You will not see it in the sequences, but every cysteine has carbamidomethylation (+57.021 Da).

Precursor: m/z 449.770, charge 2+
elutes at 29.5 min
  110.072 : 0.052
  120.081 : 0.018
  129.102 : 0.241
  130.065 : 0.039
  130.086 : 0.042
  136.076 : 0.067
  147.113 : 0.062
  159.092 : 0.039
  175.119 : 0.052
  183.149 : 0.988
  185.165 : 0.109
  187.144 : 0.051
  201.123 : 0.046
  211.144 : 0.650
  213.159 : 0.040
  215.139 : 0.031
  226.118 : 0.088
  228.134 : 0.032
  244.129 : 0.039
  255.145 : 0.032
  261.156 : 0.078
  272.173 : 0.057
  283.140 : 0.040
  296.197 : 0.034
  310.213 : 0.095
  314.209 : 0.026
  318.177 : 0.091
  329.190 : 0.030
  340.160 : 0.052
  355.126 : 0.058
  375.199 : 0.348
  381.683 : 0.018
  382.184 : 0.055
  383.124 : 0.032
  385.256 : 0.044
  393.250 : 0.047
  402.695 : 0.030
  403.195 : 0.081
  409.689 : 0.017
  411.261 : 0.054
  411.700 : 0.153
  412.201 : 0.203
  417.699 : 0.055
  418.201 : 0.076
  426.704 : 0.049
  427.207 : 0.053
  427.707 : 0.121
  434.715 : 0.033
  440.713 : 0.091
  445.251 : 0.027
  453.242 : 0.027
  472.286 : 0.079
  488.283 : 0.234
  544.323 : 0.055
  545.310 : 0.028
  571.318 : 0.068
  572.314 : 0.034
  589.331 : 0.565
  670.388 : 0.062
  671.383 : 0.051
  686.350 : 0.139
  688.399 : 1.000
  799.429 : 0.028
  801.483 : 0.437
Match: PLVTLGGNK (confidence 0.99)
Chemical formula: C40H71N11O12
Calculated mass: 897.5284 Da
Matched intensity: 71%
Bonds covered: 8 of 8
Taxon: Homo sapiens
What each peak is: 129.10 -> y1-H2O; 130.09 -> y1-NH3; 147.11 -> y1; 183.15 -> a2; 185.17 -> internal-LV-CO; 187.14 -> internal-TL-CO; 201.12 -> internal-VT; 211.14 -> b2; 213.16 -> internal-LV; 215.14 -> internal-TL; 228.13 -> internal-LGG; 244.13 -> y2-NH3; 261.16 -> y2; 296.20 -> internal-LVT-H2O; 310.21 -> b3; 314.21 -> internal-LVT; 318.18 -> y3; 375.20 -> y4; 393.25 -> b4-H2O; 411.26 -> b4; 488.28 -> y5; 571.32 -> y6-H2O; 589.33 -> y6; 670.39 -> y7-H2O; 688.40 -> y7; 801.48 -> y8

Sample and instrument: The sample analysed here came from Homo sapiens. Acquired with HCD fragmentation.